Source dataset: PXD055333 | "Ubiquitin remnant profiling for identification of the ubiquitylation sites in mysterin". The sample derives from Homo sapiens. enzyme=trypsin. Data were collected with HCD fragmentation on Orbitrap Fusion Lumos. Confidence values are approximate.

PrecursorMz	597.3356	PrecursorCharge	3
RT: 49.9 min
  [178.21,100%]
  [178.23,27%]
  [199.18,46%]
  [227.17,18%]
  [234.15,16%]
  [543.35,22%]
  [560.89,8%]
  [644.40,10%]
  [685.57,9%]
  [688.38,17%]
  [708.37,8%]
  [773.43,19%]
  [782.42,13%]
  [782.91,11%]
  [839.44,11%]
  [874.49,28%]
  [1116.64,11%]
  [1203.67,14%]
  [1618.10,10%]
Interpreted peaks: a2 (199.18), b2 (227.17), y2 (234.15), y5 (543.35), y6 (644.40), y12^2+ (688.38), y7 (773.43), y14^2+ (782.42), y8 (874.49), y9 (1116.64), y10 (1203.67)
Call: IISTTASK(gg)TETPIVSK
Match probability: 0.99
Other contenders: none close
Modified residues: a diglycine remnant of ubiquitin on K8
Theoretical neutral mass: 1788.9833 Da
Matched intensity: 54%
Bonds covered: 9 of 15
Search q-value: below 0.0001
From protein: Vesicle-associated membrane protein-associated protein B/C (VAPB, O95292)
Neutral mass: 1788.985 Da
Residues the ladder does not order: S3-T4, T5-A6, P12-V14, S15-K16